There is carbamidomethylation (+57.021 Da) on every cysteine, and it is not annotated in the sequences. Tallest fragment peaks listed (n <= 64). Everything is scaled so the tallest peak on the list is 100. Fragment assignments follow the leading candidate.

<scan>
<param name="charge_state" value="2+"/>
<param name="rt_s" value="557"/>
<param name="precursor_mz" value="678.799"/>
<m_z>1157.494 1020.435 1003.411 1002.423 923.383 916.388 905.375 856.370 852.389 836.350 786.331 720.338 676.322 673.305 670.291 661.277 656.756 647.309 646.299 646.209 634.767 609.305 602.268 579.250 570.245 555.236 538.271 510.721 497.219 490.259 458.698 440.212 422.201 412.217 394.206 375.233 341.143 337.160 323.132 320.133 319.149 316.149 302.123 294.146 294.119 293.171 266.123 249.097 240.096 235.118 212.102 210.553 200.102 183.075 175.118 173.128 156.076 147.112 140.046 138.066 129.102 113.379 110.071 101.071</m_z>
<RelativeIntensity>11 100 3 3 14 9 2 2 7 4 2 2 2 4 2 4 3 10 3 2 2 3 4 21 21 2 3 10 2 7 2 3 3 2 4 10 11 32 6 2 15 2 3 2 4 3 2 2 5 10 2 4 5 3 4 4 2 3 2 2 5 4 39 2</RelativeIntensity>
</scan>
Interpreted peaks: 175.118 [y1] | 375.233 [y3] | 490.259 [y4] | 676.322 [y6] | 836.350 [y7] | 923.383 [y8] | 1020.435 [y9] | 510.721 [y9^2] | 1157.494 [y10] | 579.250 [y10^2] | 200.102 [b2] | 337.160 [b3] | 341.143 [b6^2] | 905.375 [y8-18] | 1002.423 [y9-18] | 1003.411 [y9-17] | 570.245 [y10-18^2] | 634.767 [y11-17^2] | 183.075 [b2-17] | 319.149 [b3-18] | 320.133 [b3-17] | 670.291 [precursor-17^2] | 235.118 [internal-HP] | 266.123 [internal-QH] | 316.149 [internal-DIS] | 646.209 [internal-PSCADD] | 101.071 [immonium Q] | 110.071 [immonium H]
Proposed peptides:
  AQHPSCADDISR (0.99)
Mods: only the fixed ones | Chemical formula: C53H85N19O21S | Calculated monoisotopic mass: 1355.5888 Da | Matched intensity: 73% | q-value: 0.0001 | Source protein: Golgi apparatus protein 1-like isoform X1 (LOC116292546, A0A6P8HIS0) | Location: 97-108 | Neutral mass: 1355.583 Da | Peptide ends: one end was not made by the enzyme

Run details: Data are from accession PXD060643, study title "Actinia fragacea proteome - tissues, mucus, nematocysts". Source species: Actinia fragacea. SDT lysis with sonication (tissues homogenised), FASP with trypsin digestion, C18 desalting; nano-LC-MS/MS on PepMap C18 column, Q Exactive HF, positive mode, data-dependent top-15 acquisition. Recorded for this sample: extract: SDT buffer protein extract, trypsin digest. The proteins had been digested by trypsin. Fragmentation was carried out by HCD, with Q Exactive HF as the instrument.